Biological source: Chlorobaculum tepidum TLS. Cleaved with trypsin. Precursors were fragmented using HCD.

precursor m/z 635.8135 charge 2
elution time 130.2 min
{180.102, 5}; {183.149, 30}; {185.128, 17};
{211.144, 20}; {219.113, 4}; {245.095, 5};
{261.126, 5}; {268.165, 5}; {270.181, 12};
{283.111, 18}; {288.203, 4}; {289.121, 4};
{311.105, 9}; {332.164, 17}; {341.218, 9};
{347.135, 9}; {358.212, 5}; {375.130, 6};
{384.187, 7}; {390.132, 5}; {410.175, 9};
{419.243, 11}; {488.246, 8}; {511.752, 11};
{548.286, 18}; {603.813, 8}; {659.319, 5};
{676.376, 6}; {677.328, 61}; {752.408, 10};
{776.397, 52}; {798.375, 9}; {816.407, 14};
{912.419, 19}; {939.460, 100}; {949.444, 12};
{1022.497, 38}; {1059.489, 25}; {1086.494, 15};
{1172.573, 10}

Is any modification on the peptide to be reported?
Yes, record oxidation on M3.

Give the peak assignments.
m/z 288.203: y2 +LR
m/z 419.243: y3 +M
m/z 548.286: y4 +E
m/z 677.328: y5 +E
m/z 776.397: y6 +V
m/z 939.460: y7 +Y
m/z 1086.494: y8 +M[+15.9949]
m/z 185.128: b2 +AL
m/z 332.164: b3 +M[+15.9949]
m/z 659.319: y5-H2O
m/z 1022.497: y8-CH4SO
m/z 268.165: b3-CH4SO
m/z 603.813: prec-CH4SO 2+
m/z 261.126: int(LM[+15.9949])
m/z 283.111: int(M[+15.9949]Y-CO)
m/z 311.105: int(M[+15.9949]Y)
m/z 390.132: int(EEM)
m/z 410.175: int(M[+15.9949]YV)

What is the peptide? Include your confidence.
ALM[+15.9949]YVEEMLR - 99%

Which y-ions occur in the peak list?
y2, y3, y4, y5, y6, y7 and y8.

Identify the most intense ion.
The ion at m/z 939.460 is y7, corresponding to the last 7 residues (YVEEMLR), charge 1+.

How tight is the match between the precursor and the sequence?
The m/z should be 635.8121 in theory, so the error is +2.1 ppm.

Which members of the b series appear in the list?
b2 and b3.